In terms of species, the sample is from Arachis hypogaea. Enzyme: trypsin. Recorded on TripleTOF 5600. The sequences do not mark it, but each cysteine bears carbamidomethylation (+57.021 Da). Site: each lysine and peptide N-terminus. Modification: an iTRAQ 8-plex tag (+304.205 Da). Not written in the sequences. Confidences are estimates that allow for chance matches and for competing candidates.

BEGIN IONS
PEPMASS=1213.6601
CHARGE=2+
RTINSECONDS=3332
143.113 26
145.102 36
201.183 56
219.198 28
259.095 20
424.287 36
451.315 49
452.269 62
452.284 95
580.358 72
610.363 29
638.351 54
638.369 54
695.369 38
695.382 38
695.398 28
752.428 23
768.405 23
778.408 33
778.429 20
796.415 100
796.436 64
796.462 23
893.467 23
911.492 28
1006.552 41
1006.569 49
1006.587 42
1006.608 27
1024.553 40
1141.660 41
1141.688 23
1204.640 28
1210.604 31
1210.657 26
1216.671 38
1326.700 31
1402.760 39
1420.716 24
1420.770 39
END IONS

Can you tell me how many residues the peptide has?
It has 15 residues.

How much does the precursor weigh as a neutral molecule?
Taking the proton mass 1.00728 off the m/z and then multiplying by 2 gives 2425.306 Da.

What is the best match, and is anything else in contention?
1. FWGTPLPLWISEDEK	firm

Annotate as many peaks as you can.
- 424.287: a(1)
- 451.315: y(1)
- 452.284: b(1)
- 580.358: y(2)
- 610.363: a(2)
- 638.369: b(2)
- 695.382: b(3)
- 778.429: b(4)-18
- 796.436: b(4)
- 893.467: b(5)
- 911.492: y(5)
- 1006.552: y(6)-18
- 1006.569: b(6)
- 1024.553: y(6)
- 1204.640: parent-18^2+
- 1210.604: y(7)
- 1216.671: b(8)
- 1402.760: b(9)
- 1420.770: y(9)

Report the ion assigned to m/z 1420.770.
The peak at m/z 1420.770 belongs to y(9), i.e. the last 9 residues (PLWISEDEK), charge 1+.

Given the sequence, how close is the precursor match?
Theory gives m/z 1213.6644; the error is then -3.6 ppm.